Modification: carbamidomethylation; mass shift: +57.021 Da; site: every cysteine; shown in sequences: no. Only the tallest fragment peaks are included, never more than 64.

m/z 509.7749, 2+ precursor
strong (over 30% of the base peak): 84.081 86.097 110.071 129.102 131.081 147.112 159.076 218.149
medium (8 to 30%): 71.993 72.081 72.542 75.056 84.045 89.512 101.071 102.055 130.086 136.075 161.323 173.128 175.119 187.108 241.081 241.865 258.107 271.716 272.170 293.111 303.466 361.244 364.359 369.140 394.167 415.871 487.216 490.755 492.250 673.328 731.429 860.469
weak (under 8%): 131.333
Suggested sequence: SAEEQITIK
ID confidence: 0.99
Modifications: none
Chemical formula: C43H75N11O17
Monoisotopic mass: 1017.5342 Da
Bond coverage: 4 of 8
Protein match: Iron(III) dicitrate-binding lipoprotein (BATR1942_02775, A0ABN3Z6E4)
Position in protein: 29-37
Protein's organism: Bacillus atrophaeus
Precursor neutral mass: 1017.535 Da
Residues whose order the peaks leave open: S1-A2, E4-I6, T7-I8
Fragment matches: imm. E-H2O 84.045, imm. K-NH3 84.081, imm. L/I 86.097, imm. Q 101.071, imm. E 102.055, y1-H2O 129.102, y1-NH3 130.086, a2 131.081, y1 147.112, b2 159.076, y3 361.244, y6 731.429, y7 860.469

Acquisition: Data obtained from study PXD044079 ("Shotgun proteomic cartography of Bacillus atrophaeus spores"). The biological material was derived from Bacillus atrophaeus ATCC 9372. Experimental condition: strain: ATCC 9372; material: spores; extract: SDS-PAGE single band, trypsin digest. Digestion of the proteins employed trypsin. Analysis was carried out on Q Exactive HF.